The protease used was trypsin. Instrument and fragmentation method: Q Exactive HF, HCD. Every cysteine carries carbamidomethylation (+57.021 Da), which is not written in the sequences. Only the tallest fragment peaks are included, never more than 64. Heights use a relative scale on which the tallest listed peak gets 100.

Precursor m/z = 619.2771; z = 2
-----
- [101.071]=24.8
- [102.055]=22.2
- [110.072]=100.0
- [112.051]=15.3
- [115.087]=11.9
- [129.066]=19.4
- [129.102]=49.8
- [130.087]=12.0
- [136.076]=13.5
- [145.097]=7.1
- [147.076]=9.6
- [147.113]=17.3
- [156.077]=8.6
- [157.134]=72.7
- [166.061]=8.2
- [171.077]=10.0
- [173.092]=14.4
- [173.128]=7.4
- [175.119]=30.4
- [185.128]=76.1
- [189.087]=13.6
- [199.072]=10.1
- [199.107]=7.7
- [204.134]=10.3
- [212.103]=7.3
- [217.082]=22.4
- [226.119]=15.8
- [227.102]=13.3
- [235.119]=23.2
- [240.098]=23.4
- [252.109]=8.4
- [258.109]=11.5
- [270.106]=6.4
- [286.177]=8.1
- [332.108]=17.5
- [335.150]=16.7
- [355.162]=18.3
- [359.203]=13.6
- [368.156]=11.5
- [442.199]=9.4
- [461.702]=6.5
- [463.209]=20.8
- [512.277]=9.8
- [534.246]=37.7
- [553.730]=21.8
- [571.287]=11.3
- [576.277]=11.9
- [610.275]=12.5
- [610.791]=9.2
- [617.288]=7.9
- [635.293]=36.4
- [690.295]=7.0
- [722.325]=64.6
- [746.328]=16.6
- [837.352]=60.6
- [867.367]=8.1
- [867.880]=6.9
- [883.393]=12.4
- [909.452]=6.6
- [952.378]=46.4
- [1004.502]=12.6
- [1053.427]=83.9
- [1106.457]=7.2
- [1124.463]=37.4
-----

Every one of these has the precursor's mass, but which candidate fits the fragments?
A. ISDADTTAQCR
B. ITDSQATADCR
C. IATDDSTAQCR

Answer: C (IATDDSTAQCR). Counting the matched b and y ions gives 7 for A, 3 for B and 12 for C.

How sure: confident
Ions assigned: 175.12 -> y1 +R; 335.15 -> y2 +C; 463.21 -> y3 +Q; 534.25 -> y4 +A; 635.29 -> y5 +T; 722.33 -> y6 +S; 837.35 -> y7 +D; 952.38 -> y8 +D; 1053.43 -> y9 +T; 1124.46 -> y10 +A; 185.13 -> b2 +IA; 286.18 -> b3 +T; 617.29 -> y5-H2O; 1106.46 -> y10-H2O; 553.73 -> y10-H2O++; 157.13 -> a2; 610.28 -> precursor-H2O++; 145.10 -> int(AT-CO); 171.08 -> int(ST-H2O); 173.09 -> int(AT); 189.09 -> int(ST); 199.07 -> int(TD-H2O); 217.08 -> int(TD); 332.11 -> int(TDD); 101.07 -> Imm-Q